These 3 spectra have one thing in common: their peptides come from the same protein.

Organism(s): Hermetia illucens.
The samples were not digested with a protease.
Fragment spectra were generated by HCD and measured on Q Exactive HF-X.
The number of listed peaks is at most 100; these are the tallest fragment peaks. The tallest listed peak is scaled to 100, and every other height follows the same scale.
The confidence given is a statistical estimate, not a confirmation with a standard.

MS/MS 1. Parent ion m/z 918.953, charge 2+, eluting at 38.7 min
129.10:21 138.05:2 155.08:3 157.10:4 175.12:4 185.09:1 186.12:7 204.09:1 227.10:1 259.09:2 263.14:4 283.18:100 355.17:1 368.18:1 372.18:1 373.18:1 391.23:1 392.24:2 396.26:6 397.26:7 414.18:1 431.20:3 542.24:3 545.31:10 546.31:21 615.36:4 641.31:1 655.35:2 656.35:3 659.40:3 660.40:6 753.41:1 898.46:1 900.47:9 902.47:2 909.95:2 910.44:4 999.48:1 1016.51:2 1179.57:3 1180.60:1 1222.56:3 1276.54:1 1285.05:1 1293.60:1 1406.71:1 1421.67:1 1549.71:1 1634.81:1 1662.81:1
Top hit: (-17.03)-QYRQVYNSAEAGAQIR
Estimated probability: 99%
Alternatives: none
Assigned peaks: y1 (175.12) | b3-NH3 (414.18) | b3 (431.20) | b4-NH3 (542.24) | y6 (615.36) | b5-NH3 (641.31) | y9 (902.47) | precursor-H2O^2 (909.95) | precursor-NH3^2 (910.44) | y10-NH3 (999.48) | y10 (1016.51) | y11 (1179.57) | b10 (1222.56) | b11-NH3 (1276.54) | b11 (1293.60) | y13 (1406.71) | b13 (1421.67) | b14 (1549.71) | a15 (1634.81) | b15 (1662.81)

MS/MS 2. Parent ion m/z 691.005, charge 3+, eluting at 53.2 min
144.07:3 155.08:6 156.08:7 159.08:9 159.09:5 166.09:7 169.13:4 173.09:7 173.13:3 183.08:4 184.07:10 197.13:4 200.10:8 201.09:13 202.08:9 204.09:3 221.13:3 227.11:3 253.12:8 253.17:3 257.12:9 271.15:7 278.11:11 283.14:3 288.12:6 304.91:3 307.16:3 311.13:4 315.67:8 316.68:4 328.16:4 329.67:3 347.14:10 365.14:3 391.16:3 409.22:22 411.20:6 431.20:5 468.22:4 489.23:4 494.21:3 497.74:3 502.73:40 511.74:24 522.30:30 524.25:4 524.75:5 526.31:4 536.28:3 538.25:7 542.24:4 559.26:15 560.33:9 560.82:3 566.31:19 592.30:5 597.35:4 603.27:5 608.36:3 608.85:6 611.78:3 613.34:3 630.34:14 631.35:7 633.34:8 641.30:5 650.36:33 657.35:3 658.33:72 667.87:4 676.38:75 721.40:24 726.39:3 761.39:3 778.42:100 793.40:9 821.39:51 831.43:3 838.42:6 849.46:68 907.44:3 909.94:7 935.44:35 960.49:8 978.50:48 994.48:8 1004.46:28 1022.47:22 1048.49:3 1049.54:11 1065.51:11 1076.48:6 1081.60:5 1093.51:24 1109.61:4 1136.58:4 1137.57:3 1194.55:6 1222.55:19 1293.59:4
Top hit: (-17.03)-QYRQVYNSAEAGAQIRSF
Estimated probability: 99%
Alternatives: none
Assigned peaks: int(SA) (159.08) | y1 (166.09) | int(AE-CO) (173.09) | int(AE-H2O) (183.08) | int(NS-H2O) (184.07) | int(AQ) (200.10) | int(AE) (201.09) | int(NS) (202.08) | y2 (253.12) | int(GAQ) (257.12) | int(YN) (278.11) | int(SAE) (288.12) | y5-H2O^2 (316.68) | int(AGAQ) (328.16) | b5^2 (329.67) | int(YNS-H2O) (347.14) | int(YNS) (365.14) | y3 (409.22) | b6^2 (411.20) | b3 (431.20) | b7^2 (468.22) | b8-H2O^2 (502.73) | b8^2 (511.74) | y4 (522.30) | b9-H2O^2 (538.25) | b4-NH3 (542.24) | b4 (559.26) | b10-NH3^2 (603.27) | b10^2 (611.78) | a5 (630.34) | b5-NH3 (641.30) | y5 (650.36) | b5 (658.33) | y6 (721.40) | y7-NH3 (761.39) | y7 (778.42) | a6 (793.40) | b6 (821.39) | y8 (849.46) | a7 (907.44) | b16^2 (909.94) | b7 (935.44) | y9-H2O (960.49) | y9 (978.50) | a8 (994.48) | b8-H2O (1004.46) | b8 (1022.47) | y10 (1049.54) | a9 (1065.51) | b9-NH3 (1076.48) | b9 (1093.51) | y11 (1136.58) | a10 (1194.55) | b10 (1222.55) | b11 (1293.59)

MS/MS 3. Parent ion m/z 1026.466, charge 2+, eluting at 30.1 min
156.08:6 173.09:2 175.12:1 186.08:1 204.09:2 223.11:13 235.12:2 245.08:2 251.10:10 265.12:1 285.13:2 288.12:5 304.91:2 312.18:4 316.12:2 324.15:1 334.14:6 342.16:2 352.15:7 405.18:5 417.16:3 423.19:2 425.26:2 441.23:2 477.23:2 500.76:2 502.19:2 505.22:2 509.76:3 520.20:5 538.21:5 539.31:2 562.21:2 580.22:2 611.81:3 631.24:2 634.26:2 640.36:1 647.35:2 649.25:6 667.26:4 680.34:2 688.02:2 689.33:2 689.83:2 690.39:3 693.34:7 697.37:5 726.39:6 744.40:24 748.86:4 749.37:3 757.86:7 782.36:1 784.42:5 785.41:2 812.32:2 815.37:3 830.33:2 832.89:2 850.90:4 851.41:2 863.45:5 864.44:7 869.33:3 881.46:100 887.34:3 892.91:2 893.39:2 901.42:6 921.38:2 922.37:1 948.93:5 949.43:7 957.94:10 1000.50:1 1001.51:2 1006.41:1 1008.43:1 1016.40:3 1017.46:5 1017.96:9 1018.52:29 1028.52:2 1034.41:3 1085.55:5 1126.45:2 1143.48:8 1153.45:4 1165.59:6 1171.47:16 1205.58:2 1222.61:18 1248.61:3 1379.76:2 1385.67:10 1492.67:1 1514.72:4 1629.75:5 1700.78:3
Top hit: SYTADEYGFHPSGTNIRH
Estimated probability: 99%
Alternatives: none
Assigned peaks: y1 (156.08) | int(TA) (173.09) | a2 (223.11) | int(HP) (235.12) | int(DE) (245.08) | b2 (251.10) | int(YT) (265.12) | int(FH) (285.13) | int(TAD) (288.12) | y2 (312.18) | int(ADE) (316.12) | b3-H2O (334.14) | int(GFH) (342.16) | b3 (352.15) | b4-H2O (405.18) | int(TADE) (417.16) | b4 (423.19) | y3 (425.26) | y9-H2O^2 (500.76) | int(YGFH) (505.22) | y9^2 (509.76) | b5-H2O (520.20) | b5 (538.21) | y4 (539.31) | y11^2 (611.81) | y5 (640.36) | b6-H2O (649.25) | b6 (667.26) | y6-NH3 (680.34) | y12^2 (693.34) | y6 (697.37) | y13-H2O^2 (748.86) | y13^2 (757.86) | b7-H2O (812.32) | y14^2 (815.37) | b7 (830.33) | y15^2 (850.90) | y8-H2O (863.45) | y8-NH3 (864.44) | b8-H2O (869.33) | y8 (881.46) | b8 (887.34) | y16-NH3^2 (892.91) | y16^2 (901.42) | b17^2 (948.93) | b17^2+i (949.43) | y9-H2O (1000.50) | a9 (1006.41) | b9-H2O (1016.40) | precursor-H2O^2 (1017.46) | precursor-NH3^2 (1017.96) | y9 (1018.52) | b9 (1034.41) | a10 (1143.48) | b10-H2O (1153.45) | y10 (1165.59) | b10 (1171.47) | y11-NH3 (1205.58) | y11 (1222.61) | y12 (1385.67) | y13 (1514.72) | y14 (1629.75) | y15 (1700.78)

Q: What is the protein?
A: Pupal cuticle protein Edg-78E (HERILL_LOCUS13171, A0A7R8V1E0).

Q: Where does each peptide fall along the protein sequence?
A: QYRQVYNSAEAGAQIR (17-32), QYRQVYNSAEAGAQIRSF (17-34), SYTADEYGFHPSGTNIRH (83-100).

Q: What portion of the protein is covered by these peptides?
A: Coverage by residue: 36 of 100 (36%).